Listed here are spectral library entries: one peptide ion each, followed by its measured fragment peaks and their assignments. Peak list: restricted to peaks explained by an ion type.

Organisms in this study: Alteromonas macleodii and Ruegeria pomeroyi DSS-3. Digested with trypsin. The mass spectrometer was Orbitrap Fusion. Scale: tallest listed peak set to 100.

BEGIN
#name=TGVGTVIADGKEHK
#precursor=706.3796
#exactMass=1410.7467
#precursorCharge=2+
#1 159.076 = 41 b2
#2 201.123 = 12 TV internal
#3 240.134 = 44 b3-18
#4 258.145 = 46 b3
#5 266.161 = 25 y2-18
#6 284.171 = 41 y2
#7 297.156 = 17 b4-18
#8 315.168 = 18 b4
#9 395.205 = 10 y3-18
#10 398.203 = 50 b5-18
#11 413.214 = 17 y3
#12 416.218 = 14 b5
#13 487.284 = 10 a6
#14 497.272 = 50 b6-18
#15 515.282 = 10 b6
#16 577.815 = 18 y11(2+)
#17 598.330 = 58 y5
#18 610.359 = 10 b7-18
#19 697.369 = 17 p-18(2+)
#20 713.359 = 45 y6
#21 766.386 = 14 y7-18
#22 784.394 = 93 y7
#23 871.450 = 10 b10
#24 879.466 = 16 y8-18
#25 897.476 = 100 y8
#26 996.544 = 51 y9
#27 1097.601 = 17 y10
#28 1136.610 = 15 y11-18
#29 1154.616 = 54 y11
END
Chance of being right: 99%

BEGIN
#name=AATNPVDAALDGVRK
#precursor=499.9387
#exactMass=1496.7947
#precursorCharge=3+
#1 226.118 = 16 b3-18
#2 230.154 = 14 y4(2+)
#3 244.128 = 15 b3
#4 312.155 = 59 PVD internal
#5 340.160 = 12 b4-18
#6 383.192 = 22 PVDA internal
#7 454.229 = 16 PVDAA internal
#8 459.303 = 85 y4
#9 472.761 = 10 y9(2+)
#10 522.295 = 15 y10(2+)
#11 570.822 = 100 y11(2+)
#12 574.331 = 72 y5
#13 687.414 = 44 y6
#14 758.451 = 35 y7
#15 829.488 = 42 y8
#16 944.515 = 92 y9
#17 1043.583 = 23 y10
#18 1140.637 = 20 y11
END
Chance of being right: 99%

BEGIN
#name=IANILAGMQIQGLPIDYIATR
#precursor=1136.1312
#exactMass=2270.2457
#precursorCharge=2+
#1 175.119 = 29 y1
#2 185.129 = 19 b2
#3 186.087 = 14 AN internal
#4 200.140 = 16 NI-28 internal
#5 228.134 = 11 NI internal
#6 242.149 = 9 QI internal
#7 271.176 = 11 a3
#8 276.166 = 12 y2
#9 299.171 = 93 b3
#10 326.172 = 9 PID internal
#11 341.218 = 11 NIL internal
#12 347.203 = 26 y3
#13 370.208 = 10 QIQ internal
#14 384.261 = 24 a4
#15 395.227 = 12 b4-17
#16 412.255 = 49 b4
#17 460.288 = 10 y4
#18 501.248 = 10 MQIQ internal
#19 525.342 = 9 b5
#20 623.350 = 76 y5
#21 738.383 = 11 y6
#22 767.412 = 12 b8-17
#23 784.445 = 15 b8
#24 912.490 = 12 b9
#25 948.514 = 100 y8
#26 1061.598 = 14 y9
#27 1118.621 = 49 y10
#28 1228.661 = 10 y11-18
#29 1229.651 = 28 y11-17
#30 1246.677 = 37 y11
#31 1359.764 = 42 y12
#32 1470.781 = 13 y13-17
#33 1487.826 = 36 y13
#34 1618.852 = 12 y14
#35 1675.884 = 56 y15
#36 1676.879 = 69 y15 13C
#37 1746.916 = 50 y16
END
Chance of being right: 99%

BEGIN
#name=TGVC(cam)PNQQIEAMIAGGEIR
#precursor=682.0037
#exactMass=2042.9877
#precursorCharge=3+
#1 157.133 = 34 IA-28 internal
#2 158.092 = 6 y1-17
#3 159.076 = 10 b2
#4 175.119 = 37 y1
#5 185.128 = 26 IA internal
#6 201.087 = 6 EA internal
#7 212.103 = 7 PN internal
#8 215.139 = 8 IE-28 internal
#9 243.133 = 12 IE internal
#10 244.093 = 7 GGE internal
#11 258.145 = 10 b3
#12 271.176 = 10 y2-17
#13 288.203 = 35 y2
#14 315.132 = 7 AGGE internal
#15 340.159 = 10 PNQ internal
#16 390.180 = 6 a4
#17 418.175 = 29 b4
#18 468.220 = 14 PNQQ internal
#19 474.267 = 12 y4
#20 531.288 = 86 y5
#21 602.325 = 100 y6
#22 710.348 = 10 PNQQIE internal
#23 715.409 = 42 y7
#24 757.327 = 8 b7
#25 846.449 = 21 y8
#26 868.364 = 9 b8-17
#27 885.385 = 24 b8
#28 917.486 = 24 y9
#29 998.470 = 9 b9
#30 1046.529 = 25 y10
#31 1127.516 = 8 b10
#32 1159.612 = 7 y11
#33 1198.549 = 18 b11
#34 1329.592 = 7 b12
END
Chance of being right: 99%